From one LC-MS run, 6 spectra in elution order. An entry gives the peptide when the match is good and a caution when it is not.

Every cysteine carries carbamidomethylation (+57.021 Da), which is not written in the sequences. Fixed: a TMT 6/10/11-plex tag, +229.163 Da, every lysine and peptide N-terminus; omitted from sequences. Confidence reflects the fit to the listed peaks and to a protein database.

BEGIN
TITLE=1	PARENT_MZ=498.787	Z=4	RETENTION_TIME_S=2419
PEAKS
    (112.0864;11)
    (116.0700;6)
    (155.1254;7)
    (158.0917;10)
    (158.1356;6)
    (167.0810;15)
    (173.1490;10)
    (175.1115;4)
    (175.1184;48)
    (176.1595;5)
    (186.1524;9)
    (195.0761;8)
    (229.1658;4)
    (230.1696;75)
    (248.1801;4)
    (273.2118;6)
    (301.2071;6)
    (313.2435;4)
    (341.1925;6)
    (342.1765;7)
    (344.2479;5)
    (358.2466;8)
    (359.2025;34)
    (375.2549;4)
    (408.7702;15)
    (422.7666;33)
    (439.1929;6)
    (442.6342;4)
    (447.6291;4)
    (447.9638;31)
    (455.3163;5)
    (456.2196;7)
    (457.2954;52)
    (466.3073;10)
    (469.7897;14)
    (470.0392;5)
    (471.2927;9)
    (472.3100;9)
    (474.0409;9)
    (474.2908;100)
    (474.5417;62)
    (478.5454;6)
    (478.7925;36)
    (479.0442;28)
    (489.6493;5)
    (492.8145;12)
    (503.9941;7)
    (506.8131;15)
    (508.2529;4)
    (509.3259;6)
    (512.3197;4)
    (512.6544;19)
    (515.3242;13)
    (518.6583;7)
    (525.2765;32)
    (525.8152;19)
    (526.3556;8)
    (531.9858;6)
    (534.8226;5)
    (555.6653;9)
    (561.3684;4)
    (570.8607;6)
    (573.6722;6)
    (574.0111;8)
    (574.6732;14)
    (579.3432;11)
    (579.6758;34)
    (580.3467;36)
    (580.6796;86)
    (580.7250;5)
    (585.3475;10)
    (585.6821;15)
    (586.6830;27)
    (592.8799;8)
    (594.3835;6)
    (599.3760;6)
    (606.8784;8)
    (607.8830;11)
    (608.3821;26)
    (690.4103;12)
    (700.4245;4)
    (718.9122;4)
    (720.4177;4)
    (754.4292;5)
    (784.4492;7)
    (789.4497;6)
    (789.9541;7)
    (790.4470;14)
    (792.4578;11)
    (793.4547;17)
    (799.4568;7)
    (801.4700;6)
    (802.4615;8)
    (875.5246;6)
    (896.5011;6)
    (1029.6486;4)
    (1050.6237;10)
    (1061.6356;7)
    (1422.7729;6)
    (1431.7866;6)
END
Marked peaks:
ion	m/z
immonium R-NH3	112.0864
y1-NH3	158.0917
y1	175.1184
intact tag	230.1696
a1	273.2118
b1	301.2071
y3-H2O	341.1925
y3-NH3	342.1765
b3 2+	358.2466
y3	359.2025
b4 2+	422.7666
b7 3+	457.2954
b5 2+	471.2927
prec-H3PO4 4+	474.2908
prec-H3PO4 4+ isotope	474.5417
b8 3+	489.6493
b6 2+	506.8131
y5-H3PO4	525.2765
y8-H3PO4 2+	525.8152
PAK internal	526.3556
y8-H3PO4	1050.6237
Possible peptides: {"AGKEPAKPS[Phospho]PSR": "99%"}
Order not shown by the fragments: G2-K3, P10-S11

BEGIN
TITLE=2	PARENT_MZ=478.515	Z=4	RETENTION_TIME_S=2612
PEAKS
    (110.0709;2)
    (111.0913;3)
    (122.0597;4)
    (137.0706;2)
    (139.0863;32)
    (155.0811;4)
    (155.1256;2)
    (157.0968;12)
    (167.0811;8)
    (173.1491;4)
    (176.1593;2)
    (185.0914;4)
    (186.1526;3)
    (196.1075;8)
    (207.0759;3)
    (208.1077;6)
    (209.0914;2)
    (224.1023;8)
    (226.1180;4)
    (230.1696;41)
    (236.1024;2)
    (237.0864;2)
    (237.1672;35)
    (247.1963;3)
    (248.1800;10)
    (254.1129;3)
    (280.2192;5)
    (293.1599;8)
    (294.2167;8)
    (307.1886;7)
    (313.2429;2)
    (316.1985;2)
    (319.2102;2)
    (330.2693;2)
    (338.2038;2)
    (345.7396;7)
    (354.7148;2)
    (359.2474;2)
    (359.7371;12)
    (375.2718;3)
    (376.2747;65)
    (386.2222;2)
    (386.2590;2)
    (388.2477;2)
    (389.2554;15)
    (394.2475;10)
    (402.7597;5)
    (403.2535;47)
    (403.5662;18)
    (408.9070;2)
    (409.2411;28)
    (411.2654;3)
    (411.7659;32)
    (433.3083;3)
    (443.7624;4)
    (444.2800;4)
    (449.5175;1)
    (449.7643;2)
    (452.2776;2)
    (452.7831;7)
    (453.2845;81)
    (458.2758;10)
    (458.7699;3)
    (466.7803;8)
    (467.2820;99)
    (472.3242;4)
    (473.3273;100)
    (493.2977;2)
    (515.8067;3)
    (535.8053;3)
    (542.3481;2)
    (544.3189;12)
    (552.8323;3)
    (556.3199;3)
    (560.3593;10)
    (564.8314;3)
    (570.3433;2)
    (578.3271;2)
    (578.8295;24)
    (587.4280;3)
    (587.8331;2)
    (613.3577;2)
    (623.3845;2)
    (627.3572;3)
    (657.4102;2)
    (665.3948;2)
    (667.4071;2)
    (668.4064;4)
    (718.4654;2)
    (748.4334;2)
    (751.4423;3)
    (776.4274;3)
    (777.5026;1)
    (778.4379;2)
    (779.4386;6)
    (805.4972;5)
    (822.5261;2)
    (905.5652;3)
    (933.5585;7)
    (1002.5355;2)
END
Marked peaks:
ion	m/z
PG internal	155.0811
PS-CO internal	157.0968
PS-H2O internal	167.0811
PS internal	185.0914
QP internal	226.1180
intact tag	230.1696
y2 2+	237.1672
b1 2+	294.2167
y1-NH3	359.2474
b2 2+	359.7371
y1	376.2747
b3-H2O 2+	394.2475
b3 2+	403.2535
b4-H2O 2+	458.2758
b4-NH3 2+	458.7699
b4 2+	467.2820
y2	473.3273
b5 2+	515.8067
b6-NH3 2+	535.8053
y3-H2O	542.3481
b6 2+	544.3189
y3	560.3593
b7-H3PO4 2+	578.8295
b1	587.4280
b8-H3PO4 2+	627.3572
y4	657.4102
b2	718.4654
a3	777.5026
b3	805.4972
a4	905.5652
b4	933.5585
Possible peptides: {"KMSQPGS[Phospho]PSPK": "99%"}
Order not shown by the fragments: none

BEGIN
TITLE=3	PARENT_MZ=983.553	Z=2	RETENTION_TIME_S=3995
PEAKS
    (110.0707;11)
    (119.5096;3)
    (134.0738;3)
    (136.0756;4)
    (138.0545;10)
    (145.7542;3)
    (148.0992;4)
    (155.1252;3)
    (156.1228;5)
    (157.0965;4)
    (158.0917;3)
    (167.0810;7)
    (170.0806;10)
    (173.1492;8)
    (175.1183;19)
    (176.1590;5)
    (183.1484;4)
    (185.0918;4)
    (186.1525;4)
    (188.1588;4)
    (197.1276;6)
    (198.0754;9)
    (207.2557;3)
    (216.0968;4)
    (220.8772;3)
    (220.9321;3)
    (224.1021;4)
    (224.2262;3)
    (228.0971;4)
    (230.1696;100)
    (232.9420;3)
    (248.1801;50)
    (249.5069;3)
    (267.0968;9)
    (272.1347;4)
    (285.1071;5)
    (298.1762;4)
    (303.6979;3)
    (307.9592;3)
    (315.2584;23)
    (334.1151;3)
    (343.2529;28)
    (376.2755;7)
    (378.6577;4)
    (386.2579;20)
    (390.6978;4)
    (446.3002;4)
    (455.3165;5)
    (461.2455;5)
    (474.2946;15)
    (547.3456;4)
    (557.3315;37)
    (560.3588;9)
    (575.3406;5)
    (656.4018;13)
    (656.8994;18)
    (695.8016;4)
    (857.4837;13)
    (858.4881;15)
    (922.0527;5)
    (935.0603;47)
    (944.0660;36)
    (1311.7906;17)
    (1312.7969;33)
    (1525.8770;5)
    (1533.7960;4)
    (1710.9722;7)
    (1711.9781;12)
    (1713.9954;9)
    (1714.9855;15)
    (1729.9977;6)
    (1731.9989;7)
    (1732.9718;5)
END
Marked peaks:
ion	m/z
y1-NH3	158.0917
y1	175.1183
intact tag	230.1696
y2-NH3	272.1347
a1	315.2584
b1	343.2529
a2	446.3002
y4	461.2455
b2	474.2946
b3-H3PO4	557.3315
y10 2+	656.4018
y10 2+ isotope	656.8994
y8	857.4837
y10	1311.7906
y12-H3PO4	1525.8770
Possible peptides: {"LMT[Phospho]PKPVSIATNR": "99%"}
Order not shown by the fragments: P4-K5, P6-I9, A10-N12

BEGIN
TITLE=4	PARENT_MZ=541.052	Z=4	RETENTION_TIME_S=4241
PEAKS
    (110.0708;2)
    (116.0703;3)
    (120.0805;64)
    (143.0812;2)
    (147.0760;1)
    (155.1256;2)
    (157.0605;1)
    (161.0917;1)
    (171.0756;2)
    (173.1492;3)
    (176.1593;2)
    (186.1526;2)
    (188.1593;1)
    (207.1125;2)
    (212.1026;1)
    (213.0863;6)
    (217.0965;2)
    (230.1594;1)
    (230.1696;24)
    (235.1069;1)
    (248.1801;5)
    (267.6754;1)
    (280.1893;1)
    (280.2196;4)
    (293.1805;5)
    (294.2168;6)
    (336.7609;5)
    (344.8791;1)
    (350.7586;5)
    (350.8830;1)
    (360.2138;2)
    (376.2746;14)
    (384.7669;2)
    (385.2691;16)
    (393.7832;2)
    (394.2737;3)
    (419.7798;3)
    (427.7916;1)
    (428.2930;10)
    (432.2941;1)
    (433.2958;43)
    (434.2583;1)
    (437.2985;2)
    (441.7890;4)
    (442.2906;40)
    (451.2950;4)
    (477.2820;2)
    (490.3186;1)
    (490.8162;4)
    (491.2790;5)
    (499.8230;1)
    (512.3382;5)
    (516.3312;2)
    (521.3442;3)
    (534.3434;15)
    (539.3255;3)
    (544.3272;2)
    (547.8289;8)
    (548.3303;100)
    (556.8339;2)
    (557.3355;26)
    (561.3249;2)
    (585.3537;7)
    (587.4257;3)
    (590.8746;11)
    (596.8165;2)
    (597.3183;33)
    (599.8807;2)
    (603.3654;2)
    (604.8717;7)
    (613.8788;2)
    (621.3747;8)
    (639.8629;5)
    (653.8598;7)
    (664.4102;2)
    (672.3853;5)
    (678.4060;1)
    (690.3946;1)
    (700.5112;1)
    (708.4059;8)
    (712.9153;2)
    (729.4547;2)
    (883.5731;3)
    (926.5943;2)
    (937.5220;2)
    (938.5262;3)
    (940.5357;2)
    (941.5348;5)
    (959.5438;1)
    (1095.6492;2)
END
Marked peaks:
ion	m/z
immonium F	120.0805
FS-CO internal	207.1125
NP internal	212.1026
PD internal	213.0863
FS-H2O internal	217.0965
intact tag	230.1696
FS internal	235.1069
y3 2+	267.6754
b1 2+	294.2168
b2 2+	350.7586
y1	376.2746
b3-H3PO4 2+	385.2691
y2	433.2958
b3 2+	434.2583
b4-H3PO4 2+	442.2906
b5-H3PO4 2+	490.8162
b4 2+	491.2790
y3-H2O	516.3312
y3	534.3434
b6-H3PO4 2+	548.3303
b1	587.4257
b6 2+	597.3183
y4-H2O	603.3654
b7-H3PO4 2+	604.8717
y4	621.3747
b7 2+	653.8598
b8-H3PO4 2+	678.4060
y5-H2O	690.3946
b2	700.5112
y5	708.4059
b4-H3PO4	883.5731
b6-H3PO4	1095.6492
Possible peptides: {"KLS[Phospho]NPDIFSSTGK": "99%"}
Order not shown by the fragments: P5-D6

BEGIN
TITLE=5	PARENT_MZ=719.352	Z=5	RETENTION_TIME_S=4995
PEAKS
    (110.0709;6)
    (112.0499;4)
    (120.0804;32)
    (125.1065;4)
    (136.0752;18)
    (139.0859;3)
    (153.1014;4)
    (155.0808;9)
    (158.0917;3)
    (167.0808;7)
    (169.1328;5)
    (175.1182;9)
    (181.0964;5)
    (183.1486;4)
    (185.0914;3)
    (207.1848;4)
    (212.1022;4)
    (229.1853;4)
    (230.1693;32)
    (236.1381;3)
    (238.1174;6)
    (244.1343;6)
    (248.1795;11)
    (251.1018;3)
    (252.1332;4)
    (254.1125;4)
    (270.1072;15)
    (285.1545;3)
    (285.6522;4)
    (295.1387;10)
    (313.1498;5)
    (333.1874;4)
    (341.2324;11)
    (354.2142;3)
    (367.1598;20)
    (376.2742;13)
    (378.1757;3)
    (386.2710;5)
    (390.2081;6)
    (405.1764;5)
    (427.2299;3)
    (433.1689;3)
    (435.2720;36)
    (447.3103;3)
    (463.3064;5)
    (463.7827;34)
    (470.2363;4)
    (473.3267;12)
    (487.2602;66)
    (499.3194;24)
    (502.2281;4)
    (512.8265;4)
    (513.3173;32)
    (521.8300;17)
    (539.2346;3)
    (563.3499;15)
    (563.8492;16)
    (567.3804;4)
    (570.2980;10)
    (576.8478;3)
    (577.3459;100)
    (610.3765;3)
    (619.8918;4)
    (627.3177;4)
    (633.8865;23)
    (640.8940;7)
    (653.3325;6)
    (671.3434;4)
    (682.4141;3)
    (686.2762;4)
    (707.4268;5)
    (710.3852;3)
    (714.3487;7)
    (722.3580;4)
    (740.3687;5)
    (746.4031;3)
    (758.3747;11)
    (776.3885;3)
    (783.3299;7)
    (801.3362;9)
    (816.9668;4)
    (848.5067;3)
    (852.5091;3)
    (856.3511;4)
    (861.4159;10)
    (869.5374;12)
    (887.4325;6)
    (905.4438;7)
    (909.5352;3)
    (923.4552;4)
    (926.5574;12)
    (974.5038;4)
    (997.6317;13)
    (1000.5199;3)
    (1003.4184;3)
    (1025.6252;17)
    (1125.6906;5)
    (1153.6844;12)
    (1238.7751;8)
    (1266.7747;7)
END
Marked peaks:
ion	m/z
immonium F	120.0804
immonium Y	136.0752
PG internal	155.0808
y1-NH3	158.0917
y1	175.1182
PGG internal	212.1022
intact tag	230.1693
y5 2+	244.1343
YS internal	251.1018
PPG internal	252.1332
PGD internal	270.1072
GVQ internal	285.1545
y6-H3PO4 2+	285.6522
PGGT internal	313.1498
y3	333.1874
PPGD internal	367.1598
b1	386.2710
y4	390.2081
PGDY internal	433.1689
b6 2+	435.2720
b7 2+	463.7827
y5-NH3	470.2363
y5	487.2602
b8 2+	513.3173
b3-NH3	567.3804
y6-H3PO4	570.2980
b9 2+	577.3459
b10 2+	633.8865
y7-H3PO4	671.3434
b11 2+	682.4141
y8-H3PO4	758.3747
b14 2+	816.9668
b6-NH3	852.5091
y8	856.3511
b6	869.5374
y9-H3PO4	905.4438
b7-NH3	909.5352
b7	926.5574
a8	997.6317
y9	1003.4184
b8	1025.6252
a9	1125.6906
b9	1153.6844
a10	1238.7751
b10	1266.7747
Possible peptides: {"RVVLGDGVQLPPGDYSTT[Phospho]PGGTLFSTT[Phospho]PGGTR": "45%", "RVVLGDGVQLPPGDYS[Phospho]TTPGGTLFSTT[Phospho]PGGTR": "15%", "RVVLGDGVQLPPGDY[Phospho]STTPGGTLFSTT[Phospho]PGGTR": "15%", "RVVLGDGVQLPPGDYST[Phospho]TPGGTLFSTT[Phospho]PGGTR": "10%", "other": "15%"}
These differ only in where the modification sits.

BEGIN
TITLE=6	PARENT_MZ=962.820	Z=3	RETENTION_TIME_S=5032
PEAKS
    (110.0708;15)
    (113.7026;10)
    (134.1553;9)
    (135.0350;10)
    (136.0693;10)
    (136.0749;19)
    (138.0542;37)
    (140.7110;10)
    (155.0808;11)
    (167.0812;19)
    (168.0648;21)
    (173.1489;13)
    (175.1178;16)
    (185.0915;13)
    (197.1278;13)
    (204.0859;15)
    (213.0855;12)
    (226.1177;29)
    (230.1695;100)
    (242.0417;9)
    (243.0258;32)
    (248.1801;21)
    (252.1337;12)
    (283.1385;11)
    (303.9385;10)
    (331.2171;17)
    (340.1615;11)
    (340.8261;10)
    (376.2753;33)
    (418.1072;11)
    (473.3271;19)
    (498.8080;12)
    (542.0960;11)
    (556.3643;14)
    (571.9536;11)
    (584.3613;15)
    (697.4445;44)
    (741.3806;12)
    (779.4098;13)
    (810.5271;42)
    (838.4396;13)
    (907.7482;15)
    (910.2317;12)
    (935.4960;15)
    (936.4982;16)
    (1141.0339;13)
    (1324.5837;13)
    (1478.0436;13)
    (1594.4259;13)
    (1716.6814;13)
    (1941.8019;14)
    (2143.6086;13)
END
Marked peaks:
ion	m/z
y1	175.1178
intact tag	230.1695
b1	331.2171
a4	556.3643
b4	584.3613
b5	697.4445
y7	741.3806
b6	810.5271
y8	838.4396
y9	935.4960
y9 isotope	936.4982
Possible peptides: {"TPGVLLPGAGGAAGFGMTS[Phospho]PPPPTSPSR": "80%", "TPGVLLPGAGGAAGFGMT[Phospho]SPPPPTSPSR": "10%"}
These differ only in where the modification sits.

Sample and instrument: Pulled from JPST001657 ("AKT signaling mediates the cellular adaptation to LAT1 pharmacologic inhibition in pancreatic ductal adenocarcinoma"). The origin of the sample is Homo sapiens. Proteolysis: trypsin. Mass spectrometer: Q Exactive.